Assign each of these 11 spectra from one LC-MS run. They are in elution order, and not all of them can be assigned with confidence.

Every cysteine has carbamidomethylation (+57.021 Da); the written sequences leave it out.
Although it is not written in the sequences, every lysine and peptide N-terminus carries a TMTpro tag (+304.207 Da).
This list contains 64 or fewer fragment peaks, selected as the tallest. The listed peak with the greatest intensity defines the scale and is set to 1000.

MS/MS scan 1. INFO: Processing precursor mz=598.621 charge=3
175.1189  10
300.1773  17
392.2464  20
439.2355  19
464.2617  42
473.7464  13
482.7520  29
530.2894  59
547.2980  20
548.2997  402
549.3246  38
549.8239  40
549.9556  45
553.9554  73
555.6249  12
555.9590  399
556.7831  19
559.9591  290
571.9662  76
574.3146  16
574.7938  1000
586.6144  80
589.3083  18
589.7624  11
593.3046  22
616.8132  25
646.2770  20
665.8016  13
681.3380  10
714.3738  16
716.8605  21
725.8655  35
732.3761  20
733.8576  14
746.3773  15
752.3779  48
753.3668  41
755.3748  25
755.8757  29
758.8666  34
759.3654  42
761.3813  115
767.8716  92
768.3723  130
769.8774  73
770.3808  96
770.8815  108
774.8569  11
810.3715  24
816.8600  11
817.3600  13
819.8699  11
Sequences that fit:
1. SSS(ph)PSSQREFAAR (90%)
2. SS(ph)SPSSQREFAAR (10%)
Modified residues: phosphorylation on S3; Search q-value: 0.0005; From protein: Lamina-associated polypeptide 2, isoforms alpha/zeta (Tmpo, Q61033)
Explained peaks under the best match:
175.1189  10 <y1>
300.1773  17 <?>
392.2464  20 <b1>
439.2355  19 <y7++>
464.2617  42 <y4>
473.7464  13 <y8-H2O++>
482.7520  29 <y8++>
530.2894  59 <?>
547.2980  20 <?>
548.2997  402 <b3-H3PO4>
549.3246  38 <?>
549.8239  40 <?>
549.9556  45 <?>
553.9554  73 <?>
555.6249  12 <?>
555.9590  399 <?>
556.7831  19 <?>
559.9591  290 <?>
571.9662  76 <?>
574.3146  16 <?>
574.7938  1000 <y10++>
586.6144  80 <?>
589.3083  18 <?>
589.7624  11 <?>
593.3046  22 <y5>
616.8132  25 <b9-H3PO4++>
646.2770  20 <b3>
665.8016  13 <b9++>
681.3380  10 <?>
714.3738  16 <?>
716.8605  21 <?>
725.8655  35 <b11-H3PO4++>
732.3761  20 <?>
733.8576  14 <?>
746.3773  15 <?>
752.3779  48 <?>
753.3668  41 <?>
755.3748  25 <?>
755.8757  29 <?>
758.8666  34 <?>
759.3654  42 <?>
761.3813  115 <b12-H3PO4++>
767.8716  92 <?>
768.3723  130 <?>
769.8774  73 <?>
770.3808  96 <?>
770.8815  108 <?>
774.8569  11 <b11++>
810.3715  24 <b12++>
816.8600  11 <?>
817.3600  13 <?>
819.8699  11 <?>

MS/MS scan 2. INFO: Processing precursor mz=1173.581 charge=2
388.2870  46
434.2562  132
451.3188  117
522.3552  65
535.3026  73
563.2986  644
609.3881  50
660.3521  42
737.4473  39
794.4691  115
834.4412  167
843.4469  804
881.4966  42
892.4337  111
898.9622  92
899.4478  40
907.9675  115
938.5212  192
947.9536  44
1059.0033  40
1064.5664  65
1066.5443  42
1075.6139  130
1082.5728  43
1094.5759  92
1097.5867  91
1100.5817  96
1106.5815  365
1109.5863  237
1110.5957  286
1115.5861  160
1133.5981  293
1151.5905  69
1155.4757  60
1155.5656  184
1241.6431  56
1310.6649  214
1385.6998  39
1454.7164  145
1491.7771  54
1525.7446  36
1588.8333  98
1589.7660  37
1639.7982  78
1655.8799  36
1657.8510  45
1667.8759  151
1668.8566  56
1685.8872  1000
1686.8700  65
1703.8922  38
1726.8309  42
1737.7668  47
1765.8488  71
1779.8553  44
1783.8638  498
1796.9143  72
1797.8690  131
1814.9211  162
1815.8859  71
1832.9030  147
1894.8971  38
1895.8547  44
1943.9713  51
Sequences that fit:
1. EEPPPSRSGS(ph)GSGGASAK (70%)
2. EEPPPSRS(ph)GSGSGGASAK (25%)
From protein: Serine/threonine-protein kinase WNK1 (Wnk1, P83741)
Explained peaks under the best match:
388.2870  46 <?>
434.2562  132 <b1>
451.3188  117 <y1>
522.3552  65 <y2>
535.3026  73 <a2>
563.2986  644 <b2>
609.3881  50 <y3>
660.3521  42 <b3>
737.4473  39 <y5>
794.4691  115 <y6>
834.4412  167 <?>
843.4469  804 <y16-H3PO4++>
881.4966  42 <y7>
892.4337  111 <y16++>
898.9622  92 <?>
899.4478  40 <?>
907.9675  115 <y17-H3PO4++>
938.5212  192 <y8>
947.9536  44 <y17-H2O++>
1059.0033  40 <?>
1064.5664  65 <y10-H3PO4>
1066.5443  42 <?>
1075.6139  130 <?>
1082.5728  43 <?>
1094.5759  92 <?>
1097.5867  91 <b7>
1100.5817  96 <?>
1106.5815  365 <?>
1109.5863  237 <?>
1110.5957  286 <?>
1115.5861  160 <?>
1133.5981  293 <?>
1151.5905  69 <y11-H3PO4>
1155.4757  60 <?>
1155.5656  184 <?>
1241.6431  56 <b9>
1310.6649  214 <b10-H3PO4>
1385.6998  39 <?>
1454.7164  145 <b12-H3PO4>
1491.7771  54 <y14-H3PO4>
1525.7446  36 <?>
1588.8333  98 <y15-H3PO4>
1589.7660  37 <y14>
1639.7982  78 <b15-H3PO4>
1655.8799  36 <?>
1657.8510  45 <?>
1667.8759  151 <?>
1668.8566  56 <?>
1685.8872  1000 <y16-H3PO4>
1686.8700  65 <?>
1703.8922  38 <?>
1726.8309  42 <b16-H3PO4>
1737.7668  47 <b15>
1765.8488  71 <y16-H2O>
1779.8553  44 <?>
1783.8638  498 <y16>
1796.9143  72 <?>
1797.8690  131 <b17-H3PO4>
1814.9211  162 <y17-H3PO4>
1815.8859  71 <?>
1832.9030  147 <?>
1894.8971  38 <y17-H2O>
1895.8547  44 <b17>
1943.9713  51 <?>

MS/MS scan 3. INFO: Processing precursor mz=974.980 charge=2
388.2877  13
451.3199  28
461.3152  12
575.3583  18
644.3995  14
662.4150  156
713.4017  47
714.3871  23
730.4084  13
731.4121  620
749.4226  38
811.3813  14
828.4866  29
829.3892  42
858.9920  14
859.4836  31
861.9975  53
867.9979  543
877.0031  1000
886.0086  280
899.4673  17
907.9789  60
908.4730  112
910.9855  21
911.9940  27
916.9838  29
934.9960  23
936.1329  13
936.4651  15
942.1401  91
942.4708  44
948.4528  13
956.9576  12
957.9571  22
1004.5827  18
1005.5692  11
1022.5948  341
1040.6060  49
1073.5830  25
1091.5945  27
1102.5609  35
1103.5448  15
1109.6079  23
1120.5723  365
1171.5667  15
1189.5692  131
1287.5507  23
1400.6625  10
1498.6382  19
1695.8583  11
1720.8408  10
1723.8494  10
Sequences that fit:
1. RNSS(ph)PPPS(ph)PNK (90%)
2. RNS(ph)SPPPS(ph)PNK (5%)
Modified residues: phosphorylation on S4 and phosphorylation on S8; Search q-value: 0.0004; From protein: Plasma membrane calcium-transporting ATPase 1 (Atp2b1, G5E829)
Explained peaks under the best match:
388.2877  13 <?>
451.3199  28 <y1>
461.3152  12 <b1>
575.3583  18 <b2>
644.3995  14 <?>
662.4150  156 <y3>
713.4017  47 <?>
714.3871  23 <?>
730.4084  13 <?>
731.4121  620 <b4-H3PO4>
749.4226  38 <?>
811.3813  14 <b4-H2O>
828.4866  29 <y5-H3PO4>
829.3892  42 <b4>
858.9920  14 <?>
859.4836  31 <?>
861.9975  53 <?>
867.9979  543 <?>
877.0031  1000 <?>
886.0086  280 <?>
899.4673  17 <?>
907.9789  60 <?>
908.4730  112 <?>
910.9855  21 <?>
911.9940  27 <?>
916.9838  29 <?>
934.9960  23 <?>
936.1329  13 <?>
936.4651  15 <?>
942.1401  91 <?>
942.4708  44 <?>
948.4528  13 <?>
956.9576  12 <?>
957.9571  22 <?>
1004.5827  18 <?>
1005.5692  11 <?>
1022.5948  341 <y7-H3PO4>
1040.6060  49 <?>
1073.5830  25 <?>
1091.5945  27 <?>
1102.5609  35 <y7-H2O>
1103.5448  15 <y7-NH3>
1109.6079  23 <?>
1120.5723  365 <y7>
1171.5667  15 <?>
1189.5692  131 <b8-H3PO4>
1287.5507  23 <b8>
1400.6625  10 <b10-H3PO4>
1498.6382  19 <b10>
1695.8583  11 <?>
1720.8408  10 <?>
1723.8494  10 <?>

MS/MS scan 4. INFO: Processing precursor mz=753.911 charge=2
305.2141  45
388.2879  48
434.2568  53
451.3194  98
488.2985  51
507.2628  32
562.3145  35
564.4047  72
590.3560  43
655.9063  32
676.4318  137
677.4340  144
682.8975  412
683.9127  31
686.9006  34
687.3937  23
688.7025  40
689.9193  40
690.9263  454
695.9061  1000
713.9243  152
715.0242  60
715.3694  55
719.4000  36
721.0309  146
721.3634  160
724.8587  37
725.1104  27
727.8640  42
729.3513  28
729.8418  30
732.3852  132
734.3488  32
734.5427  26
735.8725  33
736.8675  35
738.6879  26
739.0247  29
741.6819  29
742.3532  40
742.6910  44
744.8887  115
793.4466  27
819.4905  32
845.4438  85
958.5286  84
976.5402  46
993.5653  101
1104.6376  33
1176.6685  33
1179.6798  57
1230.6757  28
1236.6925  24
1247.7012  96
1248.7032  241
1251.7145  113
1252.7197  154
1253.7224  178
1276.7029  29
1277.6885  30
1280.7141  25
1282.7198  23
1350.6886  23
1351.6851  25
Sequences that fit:
1. EREGS(ph)LK (90%)
Modified residues: phosphorylation on S5; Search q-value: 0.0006; From protein: Brefeldin A-inhibited guanine nucleotide-exchange protein 2 (Arfgef2, A2A5R2)
Explained peaks:
305.2141  45 <whole tag>
388.2879  48 <?>
434.2568  53 <b1>
451.3194  98 <y1>
488.2985  51 <y6-H3PO4++>
507.2628  32 <?>
562.3145  35 <?>
564.4047  72 <y2>
590.3560  43 <b2>
655.9063  32 <?>
676.4318  137 <?>
677.4340  144 <?>
682.8975  412 <?>
683.9127  31 <?>
686.9006  34 <?>
687.3937  23 <?>
688.7025  40 <?>
689.9193  40 <?>
690.9263  454 <?>
695.9061  1000 <?>
713.9243  152 <?>
715.0242  60 <?>
715.3694  55 <?>
719.4000  36 <b3>
721.0309  146 <?>
721.3634  160 <?>
724.8587  37 <?>
725.1104  27 <?>
727.8640  42 <?>
729.3513  28 <?>
729.8418  30 <?>
732.3852  132 <?>
734.3488  32 <?>
734.5427  26 <?>
735.8725  33 <?>
736.8675  35 <?>
738.6879  26 <?>
739.0247  29 <?>
741.6819  29 <?>
742.3532  40 <?>
742.6910  44 <?>
744.8887  115 <?>
793.4466  27 <?>
819.4905  32 <y5-H3PO4>
845.4438  85 <b5-H3PO4>
958.5286  84 <b6-H3PO4>
976.5402  46 <?>
993.5653  101 <?>
1104.6376  33 <?>
1176.6685  33 <?>
1179.6798  57 <?>
1230.6757  28 <?>
1236.6925  24 <?>
1247.7012  96 <?>
1248.7032  241 <?>
1251.7145  113 <?>
1252.7197  154 <?>
1253.7224  178 <?>
1276.7029  29 <?>
1277.6885  30 <?>
1280.7141  25 <?>
1282.7198  23 <?>
1350.6886  23 <?>
1351.6851  25 <?>

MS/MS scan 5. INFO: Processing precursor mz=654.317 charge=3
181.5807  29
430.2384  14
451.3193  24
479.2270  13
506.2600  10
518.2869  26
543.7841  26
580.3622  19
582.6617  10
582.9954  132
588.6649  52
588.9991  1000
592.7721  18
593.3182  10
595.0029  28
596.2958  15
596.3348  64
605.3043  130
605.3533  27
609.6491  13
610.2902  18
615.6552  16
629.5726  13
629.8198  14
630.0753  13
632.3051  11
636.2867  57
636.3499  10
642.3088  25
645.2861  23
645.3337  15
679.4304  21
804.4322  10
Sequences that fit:
1. SGS(ph)QGRTGS(ph)VEK (35%)
2. S(ph)GSQGRTGS(ph)VEK (35%)
3. S(ph)GSQGRT(ph)GSVEK (10%)
4. SGS(ph)QGRT(ph)GSVEK (10%)
From protein: Pre-mRNA-splicing factor 38B (Prpf38b, Q80SY5)
Explained peaks under the best match:
181.5807  29 <?>
430.2384  14 <b6-H3PO4++>
451.3193  24 <y1>
479.2270  13 <b6++>
506.2600  10 <?>
518.2869  26 <b3-H3PO4>
543.7841  26 <?>
580.3622  19 <y2>
582.6617  10 <?>
582.9954  132 <?>
588.6649  52 <?>
588.9991  1000 <?>
592.7721  18 <b9-H3PO4++>
593.3182  10 <?>
595.0029  28 <?>
596.2958  15 <?>
596.3348  64 <?>
605.3043  130 <?>
605.3533  27 <?>
609.6491  13 <?>
610.2902  18 <?>
615.6552  16 <?>
629.5726  13 <?>
629.8198  14 <?>
630.0753  13 <?>
632.3051  11 <?>
636.2867  57 <?>
636.3499  10 <?>
642.3088  25 <b10-H3PO4++>
645.2861  23 <?>
645.3337  15 <?>
679.4304  21 <y3>
804.4322  10 <?>

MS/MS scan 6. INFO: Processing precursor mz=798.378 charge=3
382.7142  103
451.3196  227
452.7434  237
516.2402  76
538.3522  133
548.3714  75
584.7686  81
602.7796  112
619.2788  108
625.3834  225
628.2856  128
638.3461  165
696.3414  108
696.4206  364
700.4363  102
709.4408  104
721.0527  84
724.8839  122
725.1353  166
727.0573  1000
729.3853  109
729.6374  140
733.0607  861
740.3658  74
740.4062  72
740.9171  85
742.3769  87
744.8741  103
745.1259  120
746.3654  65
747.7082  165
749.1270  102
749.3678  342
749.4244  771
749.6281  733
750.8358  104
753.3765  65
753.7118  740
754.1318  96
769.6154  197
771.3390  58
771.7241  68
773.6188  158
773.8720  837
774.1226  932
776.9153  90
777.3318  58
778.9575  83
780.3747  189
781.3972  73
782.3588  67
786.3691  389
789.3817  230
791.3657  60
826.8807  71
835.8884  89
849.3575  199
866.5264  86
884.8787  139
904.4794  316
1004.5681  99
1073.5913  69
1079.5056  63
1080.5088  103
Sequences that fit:
1. TSRDAS(ph)PS(ph)SSSAVASSK (80%)
2. TSRDAS(ph)PSS(ph)SSAVASSK (15%)
From protein: Periphilin-1 (Pphln1, Q8K2H1)
Explained peaks under the best match:
382.7142  103 <b4++>
451.3196  227 <y1>
452.7434  237 <b6-H3PO4++>
516.2402  76 <?>
538.3522  133 <y2>
548.3714  75 <?>
584.7686  81 <b8-H3PO4++>
602.7796  112 <?>
619.2788  108 <?>
625.3834  225 <y3>
628.2856  128 <b9-H3PO4++>
638.3461  165 <?>
696.3414  108 <y11++>
696.4206  364 <y4>
700.4363  102 <?>
709.4408  104 <?>
721.0527  84 <?>
724.8839  122 <?>
725.1353  166 <?>
727.0573  1000 <?>
729.3853  109 <?>
729.6374  140 <?>
733.0607  861 <?>
740.3658  74 <?>
740.4062  72 <?>
740.9171  85 <?>
742.3769  87 <?>
744.8741  103 <?>
745.1259  120 <?>
746.3654  65 <?>
747.7082  165 <?>
749.1270  102 <?>
749.3678  342 <?>
749.4244  771 <?>
749.6281  733 <?>
750.8358  104 <b12-H3PO4++>
753.3765  65 <?>
753.7118  740 <?>
754.1318  96 <?>
769.6154  197 <?>
771.3390  58 <?>
771.7241  68 <?>
773.6188  158 <?>
773.8720  837 <?>
774.1226  932 <?>
776.9153  90 <?>
777.3318  58 <?>
778.9575  83 <?>
780.3747  189 <?>
781.3972  73 <?>
782.3588  67 <?>
786.3691  389 <?>
789.3817  230 <?>
791.3657  60 <?>
826.8807  71 <?>
835.8884  89 <b14-H3PO4++>
849.3575  199 <b13++>
866.5264  86 <y6>
884.8787  139 <b14++>
904.4794  316 <b6-H3PO4>
1004.5681  99 <?>
1073.5913  69 <?>
1079.5056  63 <?>
1080.5088  103 <?>

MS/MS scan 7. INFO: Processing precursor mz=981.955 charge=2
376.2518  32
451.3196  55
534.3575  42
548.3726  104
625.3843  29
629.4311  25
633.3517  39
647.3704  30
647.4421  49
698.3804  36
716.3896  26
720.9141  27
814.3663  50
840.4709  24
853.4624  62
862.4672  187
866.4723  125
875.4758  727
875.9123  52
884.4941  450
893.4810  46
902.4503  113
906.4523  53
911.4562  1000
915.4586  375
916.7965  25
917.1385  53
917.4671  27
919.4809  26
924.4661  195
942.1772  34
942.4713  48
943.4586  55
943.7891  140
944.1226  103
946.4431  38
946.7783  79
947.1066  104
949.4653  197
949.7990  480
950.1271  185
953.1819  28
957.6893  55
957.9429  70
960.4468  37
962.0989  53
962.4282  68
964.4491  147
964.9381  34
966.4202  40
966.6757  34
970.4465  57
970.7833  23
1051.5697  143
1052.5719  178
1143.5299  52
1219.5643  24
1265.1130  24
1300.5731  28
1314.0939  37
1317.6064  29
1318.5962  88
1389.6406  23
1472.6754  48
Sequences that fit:
1. ATS(ph)TS(ph)PNSQSSK (35%)
2. ATST(ph)S(ph)PNSQSSK (35%)
3. AT(ph)STS(ph)PNSQSSK (20%)
From protein: Protein PRRC2C (Prrc2c, Q3TLH4)
Explained peaks under the best match:
376.2518  32 <b1>
451.3196  55 <y1>
534.3575  42 <?>
548.3726  104 <?>
625.3843  29 <y3>
629.4311  25 <?>
633.3517  39 <?>
647.3704  30 <b4-H3PO4>
647.4421  49 <?>
698.3804  36 <?>
716.3896  26 <?>
720.9141  27 <?>
814.3663  50 <b5-H3PO4>
840.4709  24 <y5>
853.4624  62 <?>
862.4672  187 <?>
866.4723  125 <?>
875.4758  727 <?>
875.9123  52 <?>
884.4941  450 <?>
893.4810  46 <?>
902.4503  113 <?>
906.4523  53 <?>
911.4562  1000 <?>
915.4586  375 <?>
916.7965  25 <?>
917.1385  53 <?>
917.4671  27 <?>
919.4809  26 <?>
924.4661  195 <?>
942.1772  34 <?>
942.4713  48 <?>
943.4586  55 <?>
943.7891  140 <?>
944.1226  103 <?>
946.4431  38 <?>
946.7783  79 <?>
947.1066  104 <?>
949.4653  197 <?>
949.7990  480 <?>
950.1271  185 <?>
953.1819  28 <?>
957.6893  55 <?>
957.9429  70 <?>
960.4468  37 <?>
962.0989  53 <?>
962.4282  68 <?>
964.4491  147 <?>
964.9381  34 <?>
966.4202  40 <?>
966.6757  34 <?>
970.4465  57 <?>
970.7833  23 <?>
1051.5697  143 <y7>
1052.5719  178 <y7 isotope>
1143.5299  52 <?>
1219.5643  24 <?>
1265.1130  24 <?>
1300.5731  28 <?>
1314.0939  37 <?>
1317.6064  29 <?>
1318.5962  88 <?>
1389.6406  23 <?>
1472.6754  48 <?>

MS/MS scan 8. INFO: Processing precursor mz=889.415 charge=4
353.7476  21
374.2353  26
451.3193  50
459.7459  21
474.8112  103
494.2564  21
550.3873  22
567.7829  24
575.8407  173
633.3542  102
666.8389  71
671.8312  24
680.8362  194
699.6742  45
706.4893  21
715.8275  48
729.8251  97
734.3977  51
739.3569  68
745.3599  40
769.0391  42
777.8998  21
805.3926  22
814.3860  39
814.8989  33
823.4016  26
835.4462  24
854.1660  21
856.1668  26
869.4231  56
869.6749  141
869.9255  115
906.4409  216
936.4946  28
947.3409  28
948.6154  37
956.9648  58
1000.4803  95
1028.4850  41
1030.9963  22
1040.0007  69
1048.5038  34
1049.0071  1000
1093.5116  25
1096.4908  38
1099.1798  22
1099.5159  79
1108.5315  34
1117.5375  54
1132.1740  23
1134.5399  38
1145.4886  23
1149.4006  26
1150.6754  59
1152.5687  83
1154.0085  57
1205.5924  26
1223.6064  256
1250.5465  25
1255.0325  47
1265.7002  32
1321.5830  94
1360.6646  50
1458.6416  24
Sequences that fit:
1. S(ph)SSSVTTSEAHPSTPCSSDDSDLERVK (50%)
2. SSS(ph)SVTTSEAHPSTPCSSDDSDLERVK (15%)
3. SSSS(ph)VTTSEAHPSTPCSSDDSDLERVK (15%)
4. SS(ph)SSVTTSEAHPSTPCSSDDSDLERVK (10%)
From protein: Vasodilator-stimulated phosphoprotein (Vasp, P70460)
Explained peaks under the best match:
353.7476  21 <y3++>
374.2353  26 <?>
451.3193  50 <y1>
459.7459  21 <?>
474.8112  103 <y5++>
494.2564  21 <?>
550.3873  22 <y2>
567.7829  24 <?>
575.8407  173 <y7++>
633.3542  102 <y8++>
666.8389  71 <?>
671.8312  24 <?>
680.8362  194 <b11-H3PO4++>
699.6742  45 <y16+++>
706.4893  21 <y3>
715.8275  48 <?>
729.8251  97 <b11++>
734.3977  51 <?>
739.3569  68 <?>
745.3599  40 <y17+++>
769.0391  42 <y18+++>
777.8998  21 <y11++>
805.3926  22 <?>
814.3860  39 <?>
814.8989  33 <?>
823.4016  26 <b14-H3PO4++>
835.4462  24 <b6-H3PO4>
854.1660  21 <?>
856.1668  26 <?>
869.4231  56 <?>
869.6749  141 <?>
869.9255  115 <?>
906.4409  216 <y13++>
936.4946  28 <b7-H3PO4>
947.3409  28 <?>
948.6154  37 <y5>
956.9648  58 <y14++>
1000.4803  95 <y15++>
1028.4850  41 <y26+++>
1030.9963  22 <?>
1040.0007  69 <y16-H2O++>
1048.5038  34 <?>
1049.0071  1000 <y16++>
1093.5116  25 <?>
1096.4908  38 <b19-H3PO4++>
1099.1798  22 <?>
1099.5159  79 <?>
1108.5315  34 <y17-H2O++>
1117.5375  54 <y17++>
1132.1740  23 <?>
1134.5399  38 <?>
1145.4886  23 <?>
1149.4006  26 <?>
1150.6754  59 <y7>
1152.5687  83 <b9-H3PO4>
1154.0085  57 <b20-H3PO4++>
1205.5924  26 <?>
1223.6064  256 <b10-H3PO4>
1250.5465  25 <b9>
1255.0325  47 <b22-H3PO4++>
1265.7002  32 <y8>
1321.5830  94 <b10>
1360.6646  50 <b11-H3PO4>
1458.6416  24 <b11>

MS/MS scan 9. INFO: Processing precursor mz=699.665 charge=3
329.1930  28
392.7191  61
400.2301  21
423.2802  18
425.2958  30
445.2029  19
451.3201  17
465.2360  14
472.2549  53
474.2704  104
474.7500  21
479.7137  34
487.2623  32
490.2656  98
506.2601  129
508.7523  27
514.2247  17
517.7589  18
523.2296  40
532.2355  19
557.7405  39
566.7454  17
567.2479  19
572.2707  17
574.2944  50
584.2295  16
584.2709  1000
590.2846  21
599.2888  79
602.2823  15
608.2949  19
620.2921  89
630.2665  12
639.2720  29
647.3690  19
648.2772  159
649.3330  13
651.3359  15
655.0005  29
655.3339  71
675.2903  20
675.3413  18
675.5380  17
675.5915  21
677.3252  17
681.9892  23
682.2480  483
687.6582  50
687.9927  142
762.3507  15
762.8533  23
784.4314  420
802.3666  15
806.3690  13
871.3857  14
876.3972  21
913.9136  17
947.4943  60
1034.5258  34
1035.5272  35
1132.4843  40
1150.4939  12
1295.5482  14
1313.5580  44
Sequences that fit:
1. SSS(ph)VGSSSSYPISSAGPR (40%)
2. SS(ph)SVGSSSSYPISSAGPR (30%)
3. S(ph)SSVGSSSSYPISSAGPR (25%)
From protein: Plectin (Plec, Q9QXS1)
Explained peaks under the best match:
329.1930  28 <y3>
392.7191  61 <y8++>
400.2301  21 <y4>
423.2802  18 <?>
425.2958  30 <?>
445.2029  19 <?>
451.3201  17 <?>
465.2360  14 <?>
472.2549  53 <?>
474.2704  104 <?>
474.7500  21 <?>
479.7137  34 <?>
487.2623  32 <y5>
490.2656  98 <?>
506.2601  129 <?>
508.7523  27 <?>
514.2247  17 <?>
517.7589  18 <?>
523.2296  40 <?>
532.2355  19 <?>
557.7405  39 <?>
566.7454  17 <?>
567.2479  19 <?>
572.2707  17 <?>
574.2944  50 <y6>
584.2295  16 <?>
584.2709  1000 <?>
590.2846  21 <?>
599.2888  79 <?>
602.2823  15 <?>
608.2949  19 <?>
620.2921  89 <?>
630.2665  12 <?>
639.2720  29 <?>
647.3690  19 <b4-H3PO4>
648.2772  159 <?>
649.3330  13 <?>
651.3359  15 <?>
655.0005  29 <?>
655.3339  71 <?>
675.2903  20 <?>
675.3413  18 <?>
675.5380  17 <?>
675.5915  21 <?>
677.3252  17 <?>
681.9892  23 <?>
682.2480  483 <?>
687.6582  50 <?>
687.9927  142 <?>
762.3507  15 <?>
762.8533  23 <?>
784.4314  420 <y8>
802.3666  15 <b5>
806.3690  13 <?>
871.3857  14 <b6-H2O>
876.3972  21 <?>
913.9136  17 <?>
947.4943  60 <y9>
1034.5258  34 <y10>
1035.5272  35 <y10 isotope>
1132.4843  40 <b9-H2O>
1150.4939  12 <b9>
1295.5482  14 <b10-H2O>
1313.5580  44 <b10>

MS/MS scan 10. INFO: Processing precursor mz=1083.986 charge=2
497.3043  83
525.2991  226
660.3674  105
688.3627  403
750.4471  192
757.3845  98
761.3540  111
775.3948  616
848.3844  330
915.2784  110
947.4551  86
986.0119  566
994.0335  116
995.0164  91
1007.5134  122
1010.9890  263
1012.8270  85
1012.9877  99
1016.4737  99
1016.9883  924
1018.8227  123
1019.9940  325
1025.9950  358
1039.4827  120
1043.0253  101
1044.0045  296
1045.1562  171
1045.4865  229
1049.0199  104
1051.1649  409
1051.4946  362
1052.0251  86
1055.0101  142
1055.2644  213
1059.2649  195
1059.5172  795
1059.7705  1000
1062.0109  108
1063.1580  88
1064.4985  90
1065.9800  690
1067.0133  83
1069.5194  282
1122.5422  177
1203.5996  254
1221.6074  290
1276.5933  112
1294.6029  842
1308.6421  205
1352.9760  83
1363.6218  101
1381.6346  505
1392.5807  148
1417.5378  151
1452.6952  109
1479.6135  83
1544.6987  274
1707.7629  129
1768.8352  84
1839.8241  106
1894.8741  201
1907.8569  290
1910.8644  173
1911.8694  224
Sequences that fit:
1. GYYSPYSVSGSGSTAGS(ph)R (80%)
2. GYYSPYSVSGSGS(ph)TAGSR (15%)
From protein: Plectin (Plec, Q9QXS1)
Explained peaks under the best match:
497.3043  83 <a2>
525.2991  226 <b2>
660.3674  105 <a3>
688.3627  403 <b3>
750.4471  192 <?>
757.3845  98 <b4-H2O>
761.3540  111 <y9-H3PO4>
775.3948  616 <b4>
848.3844  330 <y10-H3PO4>
915.2784  110 <?>
947.4551  86 <y11-H3PO4>
986.0119  566 <?>
994.0335  116 <?>
995.0164  91 <?>
1007.5134  122 <?>
1010.9890  263 <?>
1012.8270  85 <?>
1012.9877  99 <?>
1016.4737  99 <?>
1016.9883  924 <?>
1018.8227  123 <?>
1019.9940  325 <?>
1025.9950  358 <?>
1039.4827  120 <?>
1043.0253  101 <?>
1044.0045  296 <?>
1045.1562  171 <?>
1045.4865  229 <?>
1049.0199  104 <?>
1051.1649  409 <?>
1051.4946  362 <?>
1052.0251  86 <?>
1055.0101  142 <?>
1055.2644  213 <?>
1059.2649  195 <?>
1059.5172  795 <?>
1059.7705  1000 <?>
1062.0109  108 <?>
1063.1580  88 <?>
1064.4985  90 <?>
1065.9800  690 <?>
1067.0133  83 <?>
1069.5194  282 <?>
1122.5422  177 <b7>
1203.5996  254 <b8-H2O>
1221.6074  290 <b8>
1276.5933  112 <?>
1294.6029  842 <y14-H3PO4>
1308.6421  205 <b9>
1352.9760  83 <?>
1363.6218  101 <?>
1381.6346  505 <y15-H3PO4>
1392.5807  148 <y14>
1417.5378  151 <?>
1452.6952  109 <b11>
1479.6135  83 <y15>
1544.6987  274 <y16-H3PO4>
1707.7629  129 <y17-H3PO4>
1768.8352  84 <b15>
1839.8241  106 <?>
1894.8741  201 <b17-H3PO4>
1907.8569  290 <?>
1910.8644  173 <?>
1911.8694  224 <?>

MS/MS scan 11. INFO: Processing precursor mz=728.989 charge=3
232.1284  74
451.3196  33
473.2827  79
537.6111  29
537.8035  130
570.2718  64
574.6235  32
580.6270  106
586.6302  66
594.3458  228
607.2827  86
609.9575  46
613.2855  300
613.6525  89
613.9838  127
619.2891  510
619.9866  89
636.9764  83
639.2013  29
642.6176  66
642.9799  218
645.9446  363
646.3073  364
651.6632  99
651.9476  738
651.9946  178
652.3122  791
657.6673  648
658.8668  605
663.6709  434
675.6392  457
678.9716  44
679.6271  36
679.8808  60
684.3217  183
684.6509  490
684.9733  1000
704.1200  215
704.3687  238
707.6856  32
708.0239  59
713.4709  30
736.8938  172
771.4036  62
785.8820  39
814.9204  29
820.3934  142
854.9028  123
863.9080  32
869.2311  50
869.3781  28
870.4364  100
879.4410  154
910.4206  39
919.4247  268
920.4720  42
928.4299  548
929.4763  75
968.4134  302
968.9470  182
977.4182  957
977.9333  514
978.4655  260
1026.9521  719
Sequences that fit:
1. FRISHELES(ph)SS(ph)SEVN (55%)
2. FRISHELESS(ph)S(ph)SEVN (40%)
From protein: Osteopontin (Spp1, P10923)
Explained peaks under the best match:
232.1284  74 <y2>
451.3196  33 <?>
473.2827  79 <b5++>
537.6111  29 <?>
537.8035  130 <b6++>
570.2718  64 <?>
574.6235  32 <?>
580.6270  106 <?>
586.6302  66 <?>
594.3458  228 <b7++>
607.2827  86 <?>
609.9575  46 <?>
613.2855  300 <?>
613.6525  89 <?>
613.9838  127 <?>
619.2891  510 <?>
619.9866  89 <?>
636.9764  83 <?>
639.2013  29 <?>
642.6176  66 <?>
642.9799  218 <?>
645.9446  363 <?>
646.3073  364 <?>
651.6632  99 <?>
651.9476  738 <?>
651.9946  178 <?>
652.3122  791 <?>
657.6673  648 <?>
658.8668  605 <b8++>
663.6709  434 <?>
675.6392  457 <?>
678.9716  44 <?>
679.6271  36 <?>
679.8808  60 <?>
684.3217  183 <?>
684.6509  490 <?>
684.9733  1000 <?>
704.1200  215 <?>
704.3687  238 <?>
707.6856  32 <?>
708.0239  59 <?>
713.4709  30 <?>
736.8938  172 <b10-H3PO4++>
771.4036  62 <?>
785.8820  39 <b10++>
814.9204  29 <?>
820.3934  142 <b11-H3PO4++>
854.9028  123 <?>
863.9080  32 <b12-H3PO4++>
869.2311  50 <y7>
869.3781  28 <b11++>
870.4364  100 <?>
879.4410  154 <?>
910.4206  39 <?>
919.4247  268 <?>
920.4720  42 <?>
928.4299  548 <b13-H3PO4++>
929.4763  75 <?>
968.4134  302 <b13-H2O++>
968.9470  182 <?>
977.4182  957 <b13++>
977.9333  514 <?>
978.4655  260 <?>
1026.9521  719 <b14++>

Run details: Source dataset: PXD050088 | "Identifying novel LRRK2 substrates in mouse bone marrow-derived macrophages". The sample was taken from Mus musculus. Sample details: material: bone marrow-derived macrophages. Protease for the digest: trypsin. Recorded with CID fragmentation (instrument: Orbitrap Eclipse).